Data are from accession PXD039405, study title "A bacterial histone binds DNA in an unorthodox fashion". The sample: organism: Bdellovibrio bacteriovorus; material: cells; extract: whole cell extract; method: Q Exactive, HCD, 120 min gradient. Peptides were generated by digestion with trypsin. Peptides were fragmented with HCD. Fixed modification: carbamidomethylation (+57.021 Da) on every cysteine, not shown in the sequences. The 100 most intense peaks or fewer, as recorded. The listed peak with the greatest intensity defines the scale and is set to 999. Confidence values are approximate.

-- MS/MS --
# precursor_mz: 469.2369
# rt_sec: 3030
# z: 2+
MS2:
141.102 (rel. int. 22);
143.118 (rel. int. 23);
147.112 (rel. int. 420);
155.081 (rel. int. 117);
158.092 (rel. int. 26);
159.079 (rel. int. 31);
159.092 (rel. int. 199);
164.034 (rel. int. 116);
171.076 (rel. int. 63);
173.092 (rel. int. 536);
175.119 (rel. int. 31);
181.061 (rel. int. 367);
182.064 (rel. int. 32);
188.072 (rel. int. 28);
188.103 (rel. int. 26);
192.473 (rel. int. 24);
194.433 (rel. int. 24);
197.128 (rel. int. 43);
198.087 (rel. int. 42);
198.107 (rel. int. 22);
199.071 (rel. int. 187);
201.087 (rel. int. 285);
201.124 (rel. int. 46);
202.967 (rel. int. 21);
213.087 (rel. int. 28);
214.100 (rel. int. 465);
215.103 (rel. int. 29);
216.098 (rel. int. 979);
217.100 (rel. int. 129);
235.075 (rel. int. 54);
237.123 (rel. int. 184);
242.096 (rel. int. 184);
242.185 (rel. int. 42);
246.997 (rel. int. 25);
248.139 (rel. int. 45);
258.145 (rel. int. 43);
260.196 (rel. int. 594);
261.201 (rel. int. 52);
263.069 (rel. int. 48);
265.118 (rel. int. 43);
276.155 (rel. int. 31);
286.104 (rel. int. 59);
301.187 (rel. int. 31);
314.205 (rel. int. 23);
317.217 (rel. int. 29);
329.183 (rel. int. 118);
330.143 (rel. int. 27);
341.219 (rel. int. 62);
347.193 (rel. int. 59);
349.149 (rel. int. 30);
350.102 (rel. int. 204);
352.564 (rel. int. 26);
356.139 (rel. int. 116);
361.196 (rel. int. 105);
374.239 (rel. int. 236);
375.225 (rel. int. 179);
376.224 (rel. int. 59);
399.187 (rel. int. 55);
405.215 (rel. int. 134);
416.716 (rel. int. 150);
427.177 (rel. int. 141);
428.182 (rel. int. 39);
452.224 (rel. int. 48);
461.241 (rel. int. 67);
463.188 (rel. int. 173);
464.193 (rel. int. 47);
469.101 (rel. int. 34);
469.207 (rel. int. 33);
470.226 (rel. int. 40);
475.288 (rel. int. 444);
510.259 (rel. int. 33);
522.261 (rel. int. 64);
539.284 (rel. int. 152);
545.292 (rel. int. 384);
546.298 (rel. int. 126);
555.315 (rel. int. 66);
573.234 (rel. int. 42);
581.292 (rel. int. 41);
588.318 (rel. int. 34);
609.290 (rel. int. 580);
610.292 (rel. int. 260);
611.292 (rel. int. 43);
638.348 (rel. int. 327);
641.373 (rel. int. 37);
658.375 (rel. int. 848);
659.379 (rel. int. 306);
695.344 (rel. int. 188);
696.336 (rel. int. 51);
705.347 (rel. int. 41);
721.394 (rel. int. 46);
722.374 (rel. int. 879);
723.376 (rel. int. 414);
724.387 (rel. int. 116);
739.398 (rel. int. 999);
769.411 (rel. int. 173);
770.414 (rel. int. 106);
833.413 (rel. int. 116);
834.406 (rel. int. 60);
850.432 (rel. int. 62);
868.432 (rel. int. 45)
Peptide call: SQLSM[Oxidation]DLK
Probability: 99%
Monoisotopic mass: 936.4586 Da
Intensity explained: 51%
Cleavages seen: 7 of 7
Matched peaks: 216.098 (b2), 722.374 (y6), 658.375 (y6-CH4SO), 260.196 (y2), 609.290 (y5), 147.112 (y1), 723.376 (y6 isotope), 545.292 (y5-CH4SO), 659.379 (y6-CH4SO isotope), 610.292 (y5 isotope), 350.102 (SM[Oxidation]D internal), 199.071 (b2-NH3), 375.225 (y3), 463.188 (LSM[Oxidation]D internal), 416.716 (y7-H2O++), 217.100 (b2 isotope), 546.298 (y5-CH4SO isotope), 329.183 (b3), 833.413 (y7-NH3), 724.387 (y6 2nd isotope), 522.261 (y4), 850.432 (y7), 399.187 (b4-NH3), 261.201 (y2 isotope), 464.193 (LSM[Oxidation]D internal isotope), 611.292 (y5 2nd isotope), 242.185 (y2-H2O), 198.087 (b2-H2O), 705.347 (y6-NH3), 301.187 (a3), 188.103 (a2)